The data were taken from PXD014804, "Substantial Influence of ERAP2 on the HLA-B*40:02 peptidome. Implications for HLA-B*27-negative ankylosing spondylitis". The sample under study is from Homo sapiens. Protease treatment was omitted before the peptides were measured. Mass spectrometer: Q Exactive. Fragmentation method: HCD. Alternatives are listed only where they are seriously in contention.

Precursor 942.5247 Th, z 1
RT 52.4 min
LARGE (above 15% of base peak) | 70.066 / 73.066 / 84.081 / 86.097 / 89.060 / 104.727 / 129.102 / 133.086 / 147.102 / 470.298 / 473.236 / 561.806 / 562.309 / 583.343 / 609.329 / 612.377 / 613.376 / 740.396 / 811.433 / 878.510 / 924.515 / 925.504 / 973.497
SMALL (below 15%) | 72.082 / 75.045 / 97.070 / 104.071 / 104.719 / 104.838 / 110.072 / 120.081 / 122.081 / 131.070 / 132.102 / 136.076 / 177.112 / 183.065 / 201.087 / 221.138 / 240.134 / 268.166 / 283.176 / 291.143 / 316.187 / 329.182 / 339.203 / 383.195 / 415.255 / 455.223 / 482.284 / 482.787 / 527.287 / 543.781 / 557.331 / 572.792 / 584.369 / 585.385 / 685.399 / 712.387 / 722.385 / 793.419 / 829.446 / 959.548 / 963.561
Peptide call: KEAGSPGLAL (0.99)
Formula: C41H71N11O14
Calculated monoisotopic mass: 941.5182 Da
Matched intensity: 39%
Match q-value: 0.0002
Ion assignments: 70.066 -> immonium P, 84.081 -> immonium K-NH3, 86.097 -> immonium L/I, 132.102 -> y1, 268.166 -> internal PGL, 329.182 -> b3, 339.203 -> internal PGLA, 455.223 -> b5-H2O, 470.298 -> y5, 473.236 -> b5, 557.331 -> y6, 722.385 -> b8-H2O, 740.396 -> b8, 793.419 -> b9-H2O, 811.433 -> b9, 924.515 -> p-H2O, 925.504 -> p-NH3